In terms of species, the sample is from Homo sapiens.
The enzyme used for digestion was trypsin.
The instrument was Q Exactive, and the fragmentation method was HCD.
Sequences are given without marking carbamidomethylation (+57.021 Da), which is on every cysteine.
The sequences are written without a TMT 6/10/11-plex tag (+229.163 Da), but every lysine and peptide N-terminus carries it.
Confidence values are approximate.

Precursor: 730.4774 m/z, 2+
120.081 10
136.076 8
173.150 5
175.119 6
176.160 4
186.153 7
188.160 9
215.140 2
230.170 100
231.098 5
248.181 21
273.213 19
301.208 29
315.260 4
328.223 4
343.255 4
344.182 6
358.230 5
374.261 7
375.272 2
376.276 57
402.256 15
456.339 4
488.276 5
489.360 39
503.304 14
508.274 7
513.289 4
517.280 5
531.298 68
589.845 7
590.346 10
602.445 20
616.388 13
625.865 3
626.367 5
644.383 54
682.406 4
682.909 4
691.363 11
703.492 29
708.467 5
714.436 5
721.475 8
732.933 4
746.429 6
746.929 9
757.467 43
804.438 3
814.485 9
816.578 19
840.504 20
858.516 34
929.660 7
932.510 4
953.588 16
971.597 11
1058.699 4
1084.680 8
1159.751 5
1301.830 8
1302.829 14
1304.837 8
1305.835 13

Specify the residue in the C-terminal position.
Lysine, i.e. K.

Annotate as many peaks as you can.
376.276 y1; 489.360 y2; 602.445 y3; 703.492 y4; 816.578 y5; 929.660 y6; 1058.699 y7; 1159.751 y8; 301.208 b1; 402.256 b2; 531.298 b3; 644.383 b4; 757.467 b5; 858.516 b6; 971.597 b7; 1084.680 b8; 513.289 b3-H2O; 626.367 b4-H2O; 840.504 b6-H2O; 953.588 b7-H2O; 273.213 a1; 374.261 a2; 503.304 a3; 616.388 a4; 721.475 prec-H2O 2+; 215.140 LT internal; 231.098 TE internal; 328.223 LLT internal; 344.182 TEL internal; 230.170 cleaved tag

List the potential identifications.
ATELLTLLK (almost certain, 99%)

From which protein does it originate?
AP-5 complex subunit zeta-1 (AP5Z1, O43299), residues 751 to 759.